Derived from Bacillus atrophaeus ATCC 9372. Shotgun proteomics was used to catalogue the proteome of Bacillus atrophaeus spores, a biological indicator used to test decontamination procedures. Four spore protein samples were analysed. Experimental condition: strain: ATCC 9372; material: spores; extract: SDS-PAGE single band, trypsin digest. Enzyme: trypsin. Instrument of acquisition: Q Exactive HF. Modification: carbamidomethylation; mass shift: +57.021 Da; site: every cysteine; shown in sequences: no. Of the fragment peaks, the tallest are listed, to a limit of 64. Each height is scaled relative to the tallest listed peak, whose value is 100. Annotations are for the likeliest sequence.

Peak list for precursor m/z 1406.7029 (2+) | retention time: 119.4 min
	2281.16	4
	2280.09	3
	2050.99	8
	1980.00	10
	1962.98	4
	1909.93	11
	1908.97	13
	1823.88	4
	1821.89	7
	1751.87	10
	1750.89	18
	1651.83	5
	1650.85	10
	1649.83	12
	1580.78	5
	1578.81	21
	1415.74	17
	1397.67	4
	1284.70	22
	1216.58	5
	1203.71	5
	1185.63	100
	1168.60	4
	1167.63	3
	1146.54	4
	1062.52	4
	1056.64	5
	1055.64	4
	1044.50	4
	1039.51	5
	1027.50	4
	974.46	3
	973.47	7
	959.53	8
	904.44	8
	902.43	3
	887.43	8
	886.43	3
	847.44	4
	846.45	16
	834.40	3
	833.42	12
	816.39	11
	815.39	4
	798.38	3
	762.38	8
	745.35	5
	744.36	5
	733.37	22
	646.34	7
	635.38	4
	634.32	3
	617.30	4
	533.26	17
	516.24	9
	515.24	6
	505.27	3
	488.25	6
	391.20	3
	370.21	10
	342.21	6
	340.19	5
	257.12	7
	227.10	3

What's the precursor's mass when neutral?
The neutral mass is 2811.391 Da, from (m/z − 1.00728) × 2.

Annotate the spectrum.
227.10,PE internal
257.12,b3
340.19,PEI internal
342.21,a4
370.21,b4
391.20,NLY internal
515.24,y4-H2O
516.24,b5-NH3
533.26,y4
617.30,b6-NH3
634.32,b6
646.34,y5
733.37,y6
744.36,b7-H2O
745.35,b7-NH3
762.38,b7
815.39,b8-H2O
816.39,b8-NH3
833.42,b8
846.45,y7
886.43,b9-H2O
887.43,b9-NH3
904.44,b9
959.53,y8
973.47,b10-H2O
974.46,b10-NH3
1044.50,b11-H2O
1062.52,b11
1146.54,b12-NH3
1167.63,y10-H2O
1168.60,y10-NH3
1185.63,y10
1216.58,b13-H2O
1284.70,y11
1397.67,b14
1415.74,y12
1578.81,y13
1649.83,y14
1750.89,y15
1908.97,y17
1962.98,y18-NH3
1980.00,y18

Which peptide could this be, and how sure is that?
AANLYTQAASATAYMVPEILSIQEEK
Posterior probability: 0.99

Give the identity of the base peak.
The peak at m/z 1185.63 is the ion y10, which here means the last 10 residues (PEILSIQEEK), charge 1+.

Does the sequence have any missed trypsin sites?
Count: 0.

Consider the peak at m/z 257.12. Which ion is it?
The signal at m/z 257.12 corresponds to b3, namely the first 3 residues (AAN), charge 1+.

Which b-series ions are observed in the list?
b3, b4, b6, b7, b8, b9, b11 and b14.